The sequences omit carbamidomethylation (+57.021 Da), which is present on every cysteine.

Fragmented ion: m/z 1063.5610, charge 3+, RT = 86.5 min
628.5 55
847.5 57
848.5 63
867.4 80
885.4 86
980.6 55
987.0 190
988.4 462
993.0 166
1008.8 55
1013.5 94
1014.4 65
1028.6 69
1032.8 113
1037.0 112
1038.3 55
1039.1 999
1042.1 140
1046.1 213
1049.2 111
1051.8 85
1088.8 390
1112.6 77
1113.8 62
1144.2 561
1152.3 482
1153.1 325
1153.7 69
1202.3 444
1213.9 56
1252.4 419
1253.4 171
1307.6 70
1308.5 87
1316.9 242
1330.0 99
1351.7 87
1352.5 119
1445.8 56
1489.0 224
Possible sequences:
  IVSGEAQTVQVTPEN[Deamidated]LQDFVGKPVFTVER - very weak
  IVSGEAQTVQVTPENLQ[Deamidated]DFVGKPVFTVER - very weak
Observed mass: 3187.661 Da
Annotation under the best match: 847.5 (y7), 867.4 (b9-H2O), 885.4 (b9), 988.4 (y17++), 993.0 (y27+++), 1013.5 (b10), 1014.4 (b10 13C), 1032.8 (y9), 1039.1 (y18++), 1088.8 (y19++), 1112.6 (b11), 1152.3 (y20++), 1202.3 (y21++), 1213.9 (b12), 1252.4 (y22++), 1307.6 (y23-H2O++), 1316.9 (y23++), 1352.5 (y24++), 1489.0 (y27++)

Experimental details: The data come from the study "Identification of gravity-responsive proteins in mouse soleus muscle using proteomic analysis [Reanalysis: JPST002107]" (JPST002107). The sample derives from Mus musculus. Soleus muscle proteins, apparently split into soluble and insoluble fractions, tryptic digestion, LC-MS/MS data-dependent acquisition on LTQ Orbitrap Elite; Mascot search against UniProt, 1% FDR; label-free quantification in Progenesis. Protease for the digest: trypsin. Spectra from LTQ Orbitrap Elite, fragmentation method CID. MS2 resolution: low (0.5 m/z tolerance).